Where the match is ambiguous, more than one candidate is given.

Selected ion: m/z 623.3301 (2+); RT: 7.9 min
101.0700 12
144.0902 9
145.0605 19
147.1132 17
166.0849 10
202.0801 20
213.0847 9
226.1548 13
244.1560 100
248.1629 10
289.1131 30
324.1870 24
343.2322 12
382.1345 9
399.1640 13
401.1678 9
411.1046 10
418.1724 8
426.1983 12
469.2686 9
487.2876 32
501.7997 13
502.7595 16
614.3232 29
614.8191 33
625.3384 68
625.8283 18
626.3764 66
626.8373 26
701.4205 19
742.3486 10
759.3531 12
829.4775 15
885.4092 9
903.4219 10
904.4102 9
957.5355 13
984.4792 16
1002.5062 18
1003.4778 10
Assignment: SGGSQQTLGSVPK (0.90)
Modified residues: none
Backbone bonds with an ion: 8 of 12
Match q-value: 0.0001
Protein: Protein HflK (hflK, G4T2J8)
Protein positions: 128-140
Fragment annotation: Imm-Q = 101.07; b2 = 145.06; y1 = 147.11; b3 = 202.08; y2-H2O = 226.15; b4 = 289.11; y3 = 343.23; b5-H2O = 399.16; y5-H2O = 469.27; y5 = 487.29; parent-H2O²⁺ = 614.32; parent-NH3²⁺ = 614.82; y7 = 701.42; b8-NH3 = 742.35; b8 = 759.35; y8 = 829.48; b10-H2O = 885.41; b10 = 903.42; y9 = 957.54; b11-H2O = 984.48

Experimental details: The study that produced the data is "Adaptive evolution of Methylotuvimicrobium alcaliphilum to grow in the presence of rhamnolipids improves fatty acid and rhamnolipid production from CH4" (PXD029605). The sample was taken from Methylotuvimicrobium alcaliphilum 20Z. Sample details: material: cells; medium: Pi medium with methane. Proteins were proteolysed with trypsin. Acquired on 6550 iFunnel Q-TOF LC/MS.